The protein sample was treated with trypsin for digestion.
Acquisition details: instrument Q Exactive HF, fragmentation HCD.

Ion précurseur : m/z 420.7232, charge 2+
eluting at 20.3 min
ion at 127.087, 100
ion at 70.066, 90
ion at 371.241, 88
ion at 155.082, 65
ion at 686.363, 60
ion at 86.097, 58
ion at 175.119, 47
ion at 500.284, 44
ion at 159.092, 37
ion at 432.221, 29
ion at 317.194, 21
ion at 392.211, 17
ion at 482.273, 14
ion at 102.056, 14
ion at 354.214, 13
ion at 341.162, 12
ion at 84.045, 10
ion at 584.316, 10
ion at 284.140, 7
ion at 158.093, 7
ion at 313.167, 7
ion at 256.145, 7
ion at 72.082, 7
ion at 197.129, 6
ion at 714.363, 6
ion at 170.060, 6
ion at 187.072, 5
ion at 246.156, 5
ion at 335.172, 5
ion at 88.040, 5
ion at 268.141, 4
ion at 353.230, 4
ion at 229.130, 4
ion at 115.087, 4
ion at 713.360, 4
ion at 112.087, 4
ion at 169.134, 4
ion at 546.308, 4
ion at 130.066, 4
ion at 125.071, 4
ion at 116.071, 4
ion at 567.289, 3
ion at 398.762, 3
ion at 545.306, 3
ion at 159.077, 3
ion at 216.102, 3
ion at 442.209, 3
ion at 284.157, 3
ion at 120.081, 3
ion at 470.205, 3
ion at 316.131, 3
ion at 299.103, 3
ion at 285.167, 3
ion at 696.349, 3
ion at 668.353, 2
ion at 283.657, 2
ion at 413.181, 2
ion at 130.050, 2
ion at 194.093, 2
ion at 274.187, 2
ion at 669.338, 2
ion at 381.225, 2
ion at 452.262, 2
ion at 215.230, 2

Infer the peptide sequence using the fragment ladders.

Neutral precursor mass: 839.432 Da, from m/z 420.7232 at charge 2+.

We read the y series from the C-terminus, starting from water plus a proton (19.018):
y1 175.119: +156.101 = R
y2 274.187: +99.068 = V
y3 371.241: +97.054 = P
y4 500.284: +129.043 = E
y5 686.363: +186.079 = W
Remainder from the last y ion to MH+: 154.08 = possibly G + P

b series (read from the N-terminus; start 1.007, a proton):
b2 155.082: +154.075 = possibly G + P
b3 341.162: +186.080 = W
b4 470.205: +129.043 = E
The gap from the last b ion to the whole peptide (MH+, less water) is 352.22, which corresponds to unidentified residues

These singly charged ions give only part of the sequence: [154.075 Da]WEPVR.

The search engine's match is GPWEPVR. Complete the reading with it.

GP accounts for the 154.075 gap (calc. 154.074).
Whole peptide: calculated 839.429 Da, measured 839.432.

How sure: near certain
Assigned peaks:
* 70.066 = imm(P)
* 72.082 = imm(V)
* 84.045 = imm(E-H2O)
* 102.056 = imm(E)
* 112.087 = imm(R-NH3)
* 127.087 = a2+
* 155.082 = b2+
* 158.093 = y1-NH3+
* 159.092 = imm(W)
* 169.134 = PV-CO internal
* 175.119 = y1+
* 197.129 = PV internal
* 256.145 = PW-CO internal
* 274.187 = y2+
* 284.140 = PW internal
* 313.167 = a3+
* 316.131 = WE internal
* 335.172 = y5-NH3++
* 341.162 = b3+
* 353.230 = y3-H2O+
* 354.214 = y3-NH3+
* 371.241 = y3+
* 392.211 = y6++
* 413.181 = PWE internal
* 442.209 = a4+
* 470.205 = b4+
* 482.273 = y4-H2O+
* 500.284 = y4+
* 668.353 = y5-H2O+
* 669.338 = y5-NH3+
* 686.363 = y5+
Likely also present: QRLADELDAAR, 3+, precursor 419.89. Ions: y2+ 246.156, b2+ 285.167, y3+ 317.194, y4+ 432.221, y5+ 545.306, b5+ 584.316, b6+ 713.360